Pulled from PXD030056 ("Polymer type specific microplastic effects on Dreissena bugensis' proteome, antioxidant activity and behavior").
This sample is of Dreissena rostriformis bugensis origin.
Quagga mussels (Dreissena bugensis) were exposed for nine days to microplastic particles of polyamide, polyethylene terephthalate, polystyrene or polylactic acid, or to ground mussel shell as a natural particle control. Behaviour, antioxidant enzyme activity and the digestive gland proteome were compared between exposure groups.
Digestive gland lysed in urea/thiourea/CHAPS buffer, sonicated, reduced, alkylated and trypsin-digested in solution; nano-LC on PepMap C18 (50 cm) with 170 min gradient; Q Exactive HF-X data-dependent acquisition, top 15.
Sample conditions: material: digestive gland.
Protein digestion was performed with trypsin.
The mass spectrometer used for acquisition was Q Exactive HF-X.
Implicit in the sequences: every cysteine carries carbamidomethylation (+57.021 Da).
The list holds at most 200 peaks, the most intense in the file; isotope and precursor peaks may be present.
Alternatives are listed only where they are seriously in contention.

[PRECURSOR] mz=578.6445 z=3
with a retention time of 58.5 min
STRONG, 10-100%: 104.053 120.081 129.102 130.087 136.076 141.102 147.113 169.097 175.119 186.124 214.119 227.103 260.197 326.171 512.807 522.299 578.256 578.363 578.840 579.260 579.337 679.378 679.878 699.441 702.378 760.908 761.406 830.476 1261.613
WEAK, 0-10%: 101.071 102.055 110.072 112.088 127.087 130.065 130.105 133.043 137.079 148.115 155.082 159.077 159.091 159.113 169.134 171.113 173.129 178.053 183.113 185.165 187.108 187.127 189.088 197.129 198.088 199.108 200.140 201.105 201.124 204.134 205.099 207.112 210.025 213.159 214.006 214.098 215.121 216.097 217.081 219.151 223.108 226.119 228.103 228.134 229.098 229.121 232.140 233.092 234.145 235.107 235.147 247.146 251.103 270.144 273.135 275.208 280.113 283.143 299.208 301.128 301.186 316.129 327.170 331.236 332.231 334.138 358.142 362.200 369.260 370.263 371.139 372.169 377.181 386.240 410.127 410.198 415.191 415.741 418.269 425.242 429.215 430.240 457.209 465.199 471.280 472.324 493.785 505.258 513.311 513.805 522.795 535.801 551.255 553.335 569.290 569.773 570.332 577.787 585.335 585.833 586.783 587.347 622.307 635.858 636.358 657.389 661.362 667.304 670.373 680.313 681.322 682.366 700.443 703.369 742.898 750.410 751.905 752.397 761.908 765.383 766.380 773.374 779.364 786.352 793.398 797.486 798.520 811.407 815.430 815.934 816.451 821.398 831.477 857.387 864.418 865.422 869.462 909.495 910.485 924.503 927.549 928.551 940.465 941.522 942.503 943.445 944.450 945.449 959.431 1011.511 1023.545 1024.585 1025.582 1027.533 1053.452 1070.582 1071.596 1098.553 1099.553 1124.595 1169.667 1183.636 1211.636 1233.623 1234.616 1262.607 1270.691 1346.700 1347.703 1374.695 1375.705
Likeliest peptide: NVYSTVEQRPAASAIK (confidence 99%)
Modifications: none
Chemical formula: C75H124N22O25
Calculated monoisotopic mass: 1732.9108 Da
Precursor error: +0.5 ppm
Matched intensity: 36%
Cleavages seen: 11 of 15
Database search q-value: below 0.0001
Protein match: Chorein N-terminal domain-containing protein (DPMN_029313, A0A9D4LYH3)
Location: 455-470
Precursor neutral mass: 1732.912 Da
Order not fixed by the main ion series: N1-V2, Q8-R9, P10-A12
Fragment ions:
147.113 → y1
260.197 → y2
331.236 → y3
418.269 → y4
657.389 → y7
471.280 → y9^2
535.801 → y10^2
1169.667 → y11
585.335 → y11^2
635.858 → y12^2
679.378 → y13^2
760.908 → y14^2
214.119 → b2
377.181 → b3
129.102 → y1-H2O
130.087 → y1-NH3
201.124 → y4-NH3^2
670.373 → y13-H2O^2
751.905 → y14-H2O^2
752.397 → y14-NH3^2
186.124 → a2
101.071 → immonium Q
102.055 → immonium E
112.088 → immonium R-NH3
136.076 → immonium Y
130.105 → y1-H2O+i
137.079 → immonium Y+i
148.115 → y1+i
187.127 → a2+i
215.121 → b2+i
585.833 → y11^2+i
636.358 → y12^2+i
679.878 → y13^2+i
761.406 → y14^2+i
761.908 → y14^2+2i